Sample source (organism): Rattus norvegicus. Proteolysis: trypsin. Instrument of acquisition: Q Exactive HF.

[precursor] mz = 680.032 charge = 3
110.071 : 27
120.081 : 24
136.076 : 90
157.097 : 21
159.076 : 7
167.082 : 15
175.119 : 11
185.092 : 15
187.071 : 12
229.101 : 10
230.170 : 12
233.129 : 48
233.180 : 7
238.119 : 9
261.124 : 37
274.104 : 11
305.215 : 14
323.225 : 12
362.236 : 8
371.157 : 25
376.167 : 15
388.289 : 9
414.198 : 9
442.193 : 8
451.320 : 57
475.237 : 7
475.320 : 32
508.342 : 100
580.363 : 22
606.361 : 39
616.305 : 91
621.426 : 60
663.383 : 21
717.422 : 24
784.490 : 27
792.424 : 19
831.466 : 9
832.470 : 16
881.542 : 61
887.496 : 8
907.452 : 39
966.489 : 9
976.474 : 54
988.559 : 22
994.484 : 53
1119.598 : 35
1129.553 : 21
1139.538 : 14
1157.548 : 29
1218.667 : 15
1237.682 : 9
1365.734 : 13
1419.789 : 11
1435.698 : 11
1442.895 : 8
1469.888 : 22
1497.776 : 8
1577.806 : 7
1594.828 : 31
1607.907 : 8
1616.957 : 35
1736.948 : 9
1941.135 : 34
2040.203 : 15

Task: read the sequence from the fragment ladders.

Precursor m/z = 680.032, charge = 3+, neutral mass = 2037.074 Da.

y ladder from the C-terminus, baseline water + proton = 19.018:
y1 451.320: +432.302 = K(+304.21)
y2 508.342: +57.022 = G
y3 621.426: +113.084 = L/I
y4 784.490: +163.064 = Y
y5 881.542: +97.052 = P
The gap from the last y ion to the whole peptide (MH+) is 1156.54, which corresponds to a gap, not read here

b ions in order from the N-terminus, measured from a proton (1.007):
b1 362.236: +361.229 = G with the terminal +304.21
b2 475.320: +113.084 = L/I
b3 606.361: +131.041 = M
b4 663.383: +57.022 = G
b5 792.424: +129.041 = E
b6 907.452: +115.028 = D
b7 994.484: +87.032 = S
b8 1157.548: +163.064 = Y

The peptide matched here is [+304.2071]-GIMGEDSYPYIGK[+304.2071]; its mass is calculated as 2037.074 Da. Note that the steps do not separate L from I.

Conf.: 0.99
Ion assignments: immonium Y 136.08 | int(GE-CO) 159.08 | int(GE) 187.07 | int(YP-CO) 233.13 | int(YP) 261.12 | intact tag 305.22 | b1 362.24 | y1 451.32 | b2 475.32 | y2 508.34 | b3 606.36 | y3 621.43 | b4 663.38 | y4 784.49 | b5 792.42 | y5 881.54 | b6 907.45 | a7 966.49 | b7-H2O 976.47 | b7 994.48 | a8 1129.55 | b8-H2O 1139.54 | b8 1157.55